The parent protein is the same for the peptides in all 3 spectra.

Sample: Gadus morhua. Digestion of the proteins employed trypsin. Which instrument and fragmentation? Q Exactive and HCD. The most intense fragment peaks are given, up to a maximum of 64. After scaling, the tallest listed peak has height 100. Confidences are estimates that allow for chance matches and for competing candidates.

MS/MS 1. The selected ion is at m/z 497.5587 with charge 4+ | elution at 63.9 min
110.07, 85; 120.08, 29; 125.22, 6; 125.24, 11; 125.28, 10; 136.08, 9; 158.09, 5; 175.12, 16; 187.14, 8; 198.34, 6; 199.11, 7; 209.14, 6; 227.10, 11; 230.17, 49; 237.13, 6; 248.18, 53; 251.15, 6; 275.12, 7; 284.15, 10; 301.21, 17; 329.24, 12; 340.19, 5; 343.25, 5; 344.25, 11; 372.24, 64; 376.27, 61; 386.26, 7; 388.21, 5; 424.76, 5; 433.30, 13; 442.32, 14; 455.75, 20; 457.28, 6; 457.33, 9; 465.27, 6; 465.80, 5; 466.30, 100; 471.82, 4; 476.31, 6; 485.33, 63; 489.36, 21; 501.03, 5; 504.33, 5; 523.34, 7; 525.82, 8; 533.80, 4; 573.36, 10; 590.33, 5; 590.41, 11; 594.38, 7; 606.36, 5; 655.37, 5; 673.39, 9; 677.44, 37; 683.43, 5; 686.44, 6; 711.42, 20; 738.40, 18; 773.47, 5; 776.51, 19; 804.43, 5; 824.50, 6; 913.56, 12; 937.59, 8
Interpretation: [TMT6plex]-AALPEILHHVSTLK[TMT6plex]
How sure: 99%
Alternatives: n/a
Ions assigned:
110.07	H immonium
199.11	int PE-CO
209.14	int HV-CO
227.10	int PE
230.17	cleaved tag
237.13	int HV
251.15	int LH
275.12	int HH
301.21	b1
340.19	int LPE
344.25	a2
372.24	b2
376.27	y1
388.21	int LHH
457.28	y6 2+
457.33	a3
485.33	b3
489.36	y2
525.82	y7 2+
590.33	int PEILH
590.41	y3
606.36	b9 2+
677.44	y4
683.43	a5
711.42	b5
776.51	y5
824.50	b6
913.56	y6
937.59	b7

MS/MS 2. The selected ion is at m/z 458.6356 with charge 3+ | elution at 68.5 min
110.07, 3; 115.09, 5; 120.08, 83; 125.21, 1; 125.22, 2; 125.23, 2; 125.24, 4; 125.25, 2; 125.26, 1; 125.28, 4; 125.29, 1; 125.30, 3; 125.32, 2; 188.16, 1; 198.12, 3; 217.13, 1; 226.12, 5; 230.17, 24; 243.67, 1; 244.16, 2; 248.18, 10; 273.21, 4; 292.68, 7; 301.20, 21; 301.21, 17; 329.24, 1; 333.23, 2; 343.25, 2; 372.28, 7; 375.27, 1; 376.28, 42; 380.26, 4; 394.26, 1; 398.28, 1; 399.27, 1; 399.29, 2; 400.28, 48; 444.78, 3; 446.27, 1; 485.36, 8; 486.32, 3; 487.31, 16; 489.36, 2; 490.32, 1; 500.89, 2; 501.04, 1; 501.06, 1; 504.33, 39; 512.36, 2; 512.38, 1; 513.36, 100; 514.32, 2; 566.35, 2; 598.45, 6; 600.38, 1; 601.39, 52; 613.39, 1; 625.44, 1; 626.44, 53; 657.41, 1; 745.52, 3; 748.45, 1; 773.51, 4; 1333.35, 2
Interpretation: [TMT6plex]-AVLLFPQK[TMT6plex]
How sure: 99%
Alternatives: n/a
Ions assigned:
120.08	F immonium
198.12	int PQ-CO
226.12	int PQ
230.17	cleaved tag
244.16	y2-NH3 2+
273.21	a1
292.68	y3-NH3 2+
301.20	y3 2+
301.21	b1
372.28	a2
376.28	y1
400.28	b2
485.36	a3
486.32	y2-H2O
487.31	y2-NH3
504.33	y2
513.36	b3
598.45	a4
601.39	y3
626.44	b4
745.52	a5
748.45	y4
773.51	b5

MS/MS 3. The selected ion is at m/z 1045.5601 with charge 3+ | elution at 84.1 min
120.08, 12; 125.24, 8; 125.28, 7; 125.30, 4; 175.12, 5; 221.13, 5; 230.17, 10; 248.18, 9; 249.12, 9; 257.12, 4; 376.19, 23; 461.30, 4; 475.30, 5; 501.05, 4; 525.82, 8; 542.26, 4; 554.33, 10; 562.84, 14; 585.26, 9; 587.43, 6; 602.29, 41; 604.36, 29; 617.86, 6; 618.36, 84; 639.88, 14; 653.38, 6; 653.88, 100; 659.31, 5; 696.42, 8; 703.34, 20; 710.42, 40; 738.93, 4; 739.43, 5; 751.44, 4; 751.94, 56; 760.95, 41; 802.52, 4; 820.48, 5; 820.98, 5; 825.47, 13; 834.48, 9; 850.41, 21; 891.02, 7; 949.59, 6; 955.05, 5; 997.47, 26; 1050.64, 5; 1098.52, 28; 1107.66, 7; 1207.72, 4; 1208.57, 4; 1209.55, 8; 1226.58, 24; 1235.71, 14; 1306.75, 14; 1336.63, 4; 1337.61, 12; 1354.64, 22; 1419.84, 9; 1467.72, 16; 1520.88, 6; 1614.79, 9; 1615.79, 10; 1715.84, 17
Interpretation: [TMT6plex]-K[TMT6plex]GGTFTGQAITFLQQTFFTPEGGSR
How sure: 99%
Alternatives: n/a
Ions assigned:
120.08	F immonium
175.12	y1
221.13	int TF-CO
230.17	cleaved tag
249.12	int TF
257.12	int QQ
376.19	y4
475.30	b5 2+
525.82	b6 2+
554.33	b7 2+
585.26	y6-NH3
587.43	b1
602.29	y6
618.36	b8 2+
653.88	b9 2+
703.34	y7
710.42	b10 2+
751.94	b11-H2O 2+
760.95	b11 2+
802.52	b4
825.47	b12-H2O 2+
834.48	b12 2+
850.41	y8
891.02	b13 2+
949.59	b5
955.05	b14 2+
997.47	y9
1050.64	b6
1098.52	y10
1107.66	b7
1207.72	a8
1208.57	y11-H2O
1209.55	y11-NH3
1226.58	y11
1235.71	b8
1306.75	b9
1336.63	y12-H2O
1337.61	y12-NH3
1354.64	y12
1419.84	b10
1467.72	y13
1520.88	b11
1614.79	y14
1615.79	y14 isotope
1715.84	y15

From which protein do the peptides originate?
VWFA domain-containing protein (A0A8C5F6H0).